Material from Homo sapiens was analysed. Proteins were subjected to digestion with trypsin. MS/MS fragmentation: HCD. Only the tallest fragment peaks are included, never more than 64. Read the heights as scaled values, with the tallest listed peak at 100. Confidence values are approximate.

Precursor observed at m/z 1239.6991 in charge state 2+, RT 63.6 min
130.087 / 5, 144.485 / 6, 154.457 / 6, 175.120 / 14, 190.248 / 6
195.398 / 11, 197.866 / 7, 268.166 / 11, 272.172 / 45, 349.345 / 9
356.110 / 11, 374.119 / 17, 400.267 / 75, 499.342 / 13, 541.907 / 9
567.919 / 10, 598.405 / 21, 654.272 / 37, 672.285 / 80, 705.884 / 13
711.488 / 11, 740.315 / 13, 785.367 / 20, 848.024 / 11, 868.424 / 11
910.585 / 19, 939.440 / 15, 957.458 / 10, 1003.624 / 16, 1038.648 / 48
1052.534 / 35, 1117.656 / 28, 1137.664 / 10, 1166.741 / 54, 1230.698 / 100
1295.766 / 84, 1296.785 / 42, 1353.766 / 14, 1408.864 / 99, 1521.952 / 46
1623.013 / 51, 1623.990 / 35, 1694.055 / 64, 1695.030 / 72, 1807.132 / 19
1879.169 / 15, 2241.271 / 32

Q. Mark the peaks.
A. y1 +R at 175.12, y2 +P at 272.17, y3 +K at 400.27, y4 +V at 499.34, y5 +V at 598.41, y6 +I at 711.49, y8 +AQ at 910.59, y9 +Q at 1038.65, y10 +K at 1166.74, y11 +E at 1295.77, y12 +I at 1408.86, y13 +L at 1521.95, y14 +T at 1623.01, y15 +A at 1694.06, y16 +I at 1807.13, y18^2+ +QA at 1003.62, y20^2+ +EV at 1117.66, b3 +EDE at 374.12, b6 +VQA at 672.29, b7 +I at 785.37, b9 +AT at 957.46, b3-H2O at 356.11, b6-H2O at 654.27, b9-H2O at 939.44, b10-H2O at 1052.53, prec-H2O^2+ at 1230.70

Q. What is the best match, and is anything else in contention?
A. EDEVQAIATLIEKQAQIVVKPR
P(correct): 99%